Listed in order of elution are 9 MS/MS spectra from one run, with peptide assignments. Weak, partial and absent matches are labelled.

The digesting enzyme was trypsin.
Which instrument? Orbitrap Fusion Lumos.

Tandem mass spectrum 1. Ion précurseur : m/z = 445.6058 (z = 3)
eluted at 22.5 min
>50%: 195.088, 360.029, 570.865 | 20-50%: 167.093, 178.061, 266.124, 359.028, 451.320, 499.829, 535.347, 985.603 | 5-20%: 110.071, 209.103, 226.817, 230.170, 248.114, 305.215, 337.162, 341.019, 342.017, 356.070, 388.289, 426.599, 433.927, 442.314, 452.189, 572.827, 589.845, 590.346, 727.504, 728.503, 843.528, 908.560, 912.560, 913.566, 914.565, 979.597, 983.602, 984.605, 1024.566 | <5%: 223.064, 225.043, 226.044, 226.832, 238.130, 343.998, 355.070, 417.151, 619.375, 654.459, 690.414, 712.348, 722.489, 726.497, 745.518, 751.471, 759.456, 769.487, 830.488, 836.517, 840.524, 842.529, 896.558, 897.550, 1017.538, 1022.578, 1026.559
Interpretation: GHAADK(tmtpro)K(tmtpro) [98%]
Modified residues: a TMTpro tag on K6 and a TMTpro tag on K7
Assigned peaks: imm(H) = 110.071, a2 = 167.093, b2 = 195.088, int HA = 209.103, a3 = 238.130, b3-H2O = 248.114, b3 = 266.124, whole tag = 305.215, b4 = 337.162, y6+++ = 426.599, y2++ = 442.314, y1 = 451.320, b5 = 452.189, y3++ = 499.829, y4++ = 535.347, y5++ = 570.865, int ADK(tmtpro) = 619.375, int AADK(tmtpro) = 690.414

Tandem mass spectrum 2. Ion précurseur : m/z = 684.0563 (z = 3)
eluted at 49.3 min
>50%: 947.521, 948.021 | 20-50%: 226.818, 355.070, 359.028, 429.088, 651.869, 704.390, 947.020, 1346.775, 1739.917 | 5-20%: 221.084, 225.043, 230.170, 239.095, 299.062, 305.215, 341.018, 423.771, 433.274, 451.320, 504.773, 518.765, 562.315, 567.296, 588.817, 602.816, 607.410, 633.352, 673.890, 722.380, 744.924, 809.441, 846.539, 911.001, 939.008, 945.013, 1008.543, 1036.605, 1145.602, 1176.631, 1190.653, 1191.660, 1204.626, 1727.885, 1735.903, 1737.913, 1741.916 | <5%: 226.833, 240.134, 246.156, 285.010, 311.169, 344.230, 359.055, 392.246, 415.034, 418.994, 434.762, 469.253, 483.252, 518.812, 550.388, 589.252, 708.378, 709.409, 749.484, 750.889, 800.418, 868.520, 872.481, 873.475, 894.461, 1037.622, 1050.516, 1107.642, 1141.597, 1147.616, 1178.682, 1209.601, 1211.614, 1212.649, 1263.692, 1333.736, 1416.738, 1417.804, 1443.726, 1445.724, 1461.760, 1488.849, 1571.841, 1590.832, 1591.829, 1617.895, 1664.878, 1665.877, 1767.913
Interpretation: unknown

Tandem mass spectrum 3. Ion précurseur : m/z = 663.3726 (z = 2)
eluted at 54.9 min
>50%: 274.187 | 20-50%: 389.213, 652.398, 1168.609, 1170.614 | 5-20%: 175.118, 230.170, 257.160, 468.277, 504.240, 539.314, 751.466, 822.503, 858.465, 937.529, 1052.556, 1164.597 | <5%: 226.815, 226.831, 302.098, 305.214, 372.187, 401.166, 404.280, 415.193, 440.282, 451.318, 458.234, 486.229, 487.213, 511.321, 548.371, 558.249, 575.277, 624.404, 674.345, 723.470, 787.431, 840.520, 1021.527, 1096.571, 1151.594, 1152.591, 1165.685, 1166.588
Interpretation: (tmtpro)-YAIVAN(deam)DVR [99%]
Modified residues: a TMTpro tag on the N-terminus and deamidation on N6
Assigned peaks: y1 = 175.118, y2-NH3 = 257.160, y2 = 274.187, int AN(deam)D = 302.098, whole tag = 305.214, y3-NH3 = 372.187, y3 = 389.213, int VAN(deam)D = 401.166, a1 = 440.282, b1 = 468.277, y4-H2O = 486.229, y4-NH3 = 487.213, y4 = 504.240, a2 = 511.321, b2 = 539.314, y5-NH3 = 558.249, y5 = 575.277, a3 = 624.404, b3 = 652.398, y6 = 674.345, a4 = 723.470, b4 = 751.466, y7 = 787.431, b5 = 822.503, y8 = 858.465, b6 = 937.529, b7 = 1052.556

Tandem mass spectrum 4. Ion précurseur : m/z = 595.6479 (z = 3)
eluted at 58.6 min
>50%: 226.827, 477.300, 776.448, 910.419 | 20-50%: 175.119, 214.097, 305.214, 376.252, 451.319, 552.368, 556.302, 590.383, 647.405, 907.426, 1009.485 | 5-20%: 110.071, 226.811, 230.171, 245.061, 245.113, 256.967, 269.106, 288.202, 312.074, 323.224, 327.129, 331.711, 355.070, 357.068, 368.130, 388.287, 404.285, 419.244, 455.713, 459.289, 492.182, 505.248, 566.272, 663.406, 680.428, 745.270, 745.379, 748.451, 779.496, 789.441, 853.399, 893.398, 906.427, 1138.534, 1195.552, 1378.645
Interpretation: (tmtpro)-ATLGEVGN(-nh3)AEHMLR [70%]; else something else [30%]
Assigned peaks: imm(H) = 110.071, y1 = 175.119, int HM = 269.106, y2 = 288.202, whole tag = 305.214, b1 = 376.252, y3 = 419.244, y8++ = 455.713, b2-H2O = 459.289, b2 = 477.300, y9++ = 505.248, y4 = 556.302, b3 = 590.383, b4 = 647.405, a5 = 748.451, b5 = 776.448, y7 = 853.399, y8-NH3 = 893.398, y8 = 910.419, y9 = 1009.485, y10 = 1138.534, y11 = 1195.552

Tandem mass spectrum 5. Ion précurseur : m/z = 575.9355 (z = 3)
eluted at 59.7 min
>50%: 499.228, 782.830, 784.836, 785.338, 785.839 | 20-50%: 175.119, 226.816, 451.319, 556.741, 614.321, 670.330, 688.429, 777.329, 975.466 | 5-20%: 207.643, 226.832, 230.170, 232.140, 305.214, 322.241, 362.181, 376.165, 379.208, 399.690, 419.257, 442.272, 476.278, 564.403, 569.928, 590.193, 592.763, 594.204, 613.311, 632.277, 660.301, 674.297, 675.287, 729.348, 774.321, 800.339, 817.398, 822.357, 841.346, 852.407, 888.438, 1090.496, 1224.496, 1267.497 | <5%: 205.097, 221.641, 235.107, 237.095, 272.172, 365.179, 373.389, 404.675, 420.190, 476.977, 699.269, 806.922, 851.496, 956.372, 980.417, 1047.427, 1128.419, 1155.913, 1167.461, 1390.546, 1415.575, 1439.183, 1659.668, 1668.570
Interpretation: (tmtpro)-HGDDSAFGAYFGR plus a sodium ion in place of a proton (+21.982 Da), site not determined [90%]
Assigned peaks: y1 = 175.119, b1++ = 221.641, y2 = 232.140, whole tag = 305.214, y3-NH3 = 362.181, b4++ = 376.165, y3 = 379.208, b1 = 442.272, y10++ = 556.741, precursor-H2O+++ = 569.928, b9++ = 592.763, y5 = 613.311, b3 = 614.321, y6 = 670.330, b10++ = 674.297, y7 = 817.398, y8 = 888.438, y9 = 975.466, y12-NH3 = 1267.497

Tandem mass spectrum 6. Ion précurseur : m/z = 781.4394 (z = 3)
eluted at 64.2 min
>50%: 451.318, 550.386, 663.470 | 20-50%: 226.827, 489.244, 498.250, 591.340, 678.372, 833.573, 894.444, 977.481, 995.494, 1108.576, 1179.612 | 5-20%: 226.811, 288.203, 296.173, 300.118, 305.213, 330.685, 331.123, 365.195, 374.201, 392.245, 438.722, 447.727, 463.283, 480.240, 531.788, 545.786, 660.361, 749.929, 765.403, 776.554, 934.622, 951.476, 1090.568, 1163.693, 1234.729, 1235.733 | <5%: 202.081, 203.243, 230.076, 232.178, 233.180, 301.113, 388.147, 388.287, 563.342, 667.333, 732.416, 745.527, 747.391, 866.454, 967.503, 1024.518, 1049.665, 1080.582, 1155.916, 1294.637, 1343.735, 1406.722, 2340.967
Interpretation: (tmtpro)-SAQSSETIAN(deam)NTGILVK(tmtpro) [60%]; else (tmtpro)-SAQSSETIANN(deam)TGILVK(tmtpro) [40%]
Assigned peaks (best match): int N(deam)N-CO = 202.081, int N(deam)N = 230.076, int AN(deam)N = 301.113, whole tag = 305.213, int N(deam)NT = 331.123, int N(deam)NTG = 388.147, b1 = 392.245, y1 = 451.318, b2 = 463.283, y2 = 550.386, a3 = 563.342, b3 = 591.340, b4-H2O = 660.361, y3 = 663.470, b4 = 678.372, b5-H2O = 747.391, b5 = 765.403, y4 = 776.554, y5 = 833.573, a6 = 866.454, b6 = 894.444, y6 = 934.622, a7 = 967.503, b7-H2O = 977.481, b7 = 995.494, a8 = 1080.582, b8-H2O = 1090.568, b8 = 1108.576, y8 = 1163.693, b9 = 1179.612, y9 = 1234.729, y9 isotope = 1235.733, b10 = 1294.637

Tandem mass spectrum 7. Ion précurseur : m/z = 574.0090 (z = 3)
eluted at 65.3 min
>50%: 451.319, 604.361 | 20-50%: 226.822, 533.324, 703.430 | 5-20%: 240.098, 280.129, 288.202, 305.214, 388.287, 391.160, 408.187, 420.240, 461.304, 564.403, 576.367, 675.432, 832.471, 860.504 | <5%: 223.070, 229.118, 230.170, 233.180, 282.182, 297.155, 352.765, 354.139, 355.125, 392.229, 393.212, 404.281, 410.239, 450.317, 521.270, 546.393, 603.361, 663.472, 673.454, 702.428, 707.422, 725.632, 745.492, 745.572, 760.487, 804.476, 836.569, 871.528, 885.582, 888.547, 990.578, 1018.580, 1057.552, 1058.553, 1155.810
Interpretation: (tmtpro)-DLAVEQN(-nh3)VIK(tmtpro) [55%]; else (tmtpro)-DLAVEQ(-nh3)NVIK(tmtpro) [20%]; else something else [25%]
Assigned peaks (best match): int VE = 229.118, whole tag = 305.214, int EQN(-nh3) = 355.125, b1 = 420.240, y1 = 451.319, b2 = 533.324, y2-H2O = 546.393, y2 = 564.403, a3 = 576.367, b3 = 604.361, y3 = 663.472, a4 = 675.432, b4 = 703.430, y4 = 760.487, a5 = 804.476, b5 = 832.471, precursor++ = 860.504, y5 = 888.547, b7 = 1057.552, b7 isotope = 1058.553

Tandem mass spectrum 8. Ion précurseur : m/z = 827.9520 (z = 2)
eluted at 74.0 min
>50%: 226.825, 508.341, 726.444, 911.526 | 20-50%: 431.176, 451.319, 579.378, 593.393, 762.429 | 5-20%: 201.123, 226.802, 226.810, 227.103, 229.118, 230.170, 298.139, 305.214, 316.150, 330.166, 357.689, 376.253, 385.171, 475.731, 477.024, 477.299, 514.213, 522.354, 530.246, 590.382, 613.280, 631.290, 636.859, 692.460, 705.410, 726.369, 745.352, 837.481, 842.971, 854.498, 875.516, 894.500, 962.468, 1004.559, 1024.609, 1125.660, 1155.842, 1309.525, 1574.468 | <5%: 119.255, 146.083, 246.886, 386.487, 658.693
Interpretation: DLSDVTLGQFAGK(tmtpro) [99%]
Modified residues: a TMTpro tag on K13
Assigned peaks: a2 = 201.123, b2 = 229.118, b3-H2O = 298.139, whole tag = 305.214, b3 = 316.150, b4 = 431.176, y1 = 451.319, y2 = 508.341, b5 = 530.246, y3 = 579.378, b6-H2O = 613.280, b6 = 631.290, b7-H2O = 726.369, y4 = 726.444, y5-NH3 = 837.481, y5 = 854.498, y6-NH3 = 894.500, y6 = 911.526, y7 = 1024.609, y8 = 1125.660

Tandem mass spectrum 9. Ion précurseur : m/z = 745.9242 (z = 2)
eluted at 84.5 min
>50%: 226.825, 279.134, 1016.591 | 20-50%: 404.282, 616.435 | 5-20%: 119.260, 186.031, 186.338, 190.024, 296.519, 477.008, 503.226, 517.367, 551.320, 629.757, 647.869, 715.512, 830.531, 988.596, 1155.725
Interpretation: (tmtpro)-VLVVDGEPVPY [99%]
Modified residues: a TMTpro tag on the N-terminus; Cleavage: one end was not made by the enzyme
Assigned peaks: y2 = 279.134, b1 = 404.282, b2 = 517.367, b3 = 616.435, b5 = 830.531, a7 = 988.596, b7 = 1016.591